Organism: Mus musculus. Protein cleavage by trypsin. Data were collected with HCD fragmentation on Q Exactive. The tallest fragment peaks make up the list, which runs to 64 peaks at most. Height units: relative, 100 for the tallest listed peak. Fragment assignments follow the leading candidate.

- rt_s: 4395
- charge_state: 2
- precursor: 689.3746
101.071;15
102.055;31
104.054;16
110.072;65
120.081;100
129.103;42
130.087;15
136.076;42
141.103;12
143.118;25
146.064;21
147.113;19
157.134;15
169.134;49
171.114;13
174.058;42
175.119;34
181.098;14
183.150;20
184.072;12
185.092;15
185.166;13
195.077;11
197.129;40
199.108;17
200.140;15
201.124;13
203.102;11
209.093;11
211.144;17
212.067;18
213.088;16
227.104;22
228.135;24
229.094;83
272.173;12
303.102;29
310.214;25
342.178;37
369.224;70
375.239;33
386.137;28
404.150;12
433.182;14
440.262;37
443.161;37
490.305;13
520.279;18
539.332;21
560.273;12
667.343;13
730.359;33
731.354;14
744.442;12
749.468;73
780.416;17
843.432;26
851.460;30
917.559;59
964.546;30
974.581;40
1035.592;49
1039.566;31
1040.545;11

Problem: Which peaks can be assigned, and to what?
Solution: y1 = 175.119, y2 = 272.173, y3 = 369.224, y4 = 440.262, y5 = 539.332, y7 = 749.468, y7^2 = 375.239, y9 = 917.559, y10 = 974.581, b1 = 174.058, b2 = 303.102, b3 = 404.150, b3-18 = 386.137, b4-18 = 443.161, a1 = 146.064, PLV internal = 310.214, Imm-E = 102.055, Imm-M = 104.054

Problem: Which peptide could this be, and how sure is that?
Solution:
1) (ac)-METGPAPLVAPPR 90%

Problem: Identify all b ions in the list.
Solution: b1, b2 and b3.

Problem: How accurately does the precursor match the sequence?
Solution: The error is +16.3 ppm relative to the theoretical m/z of 689.3634.

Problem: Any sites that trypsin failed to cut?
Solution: No missed cleavages.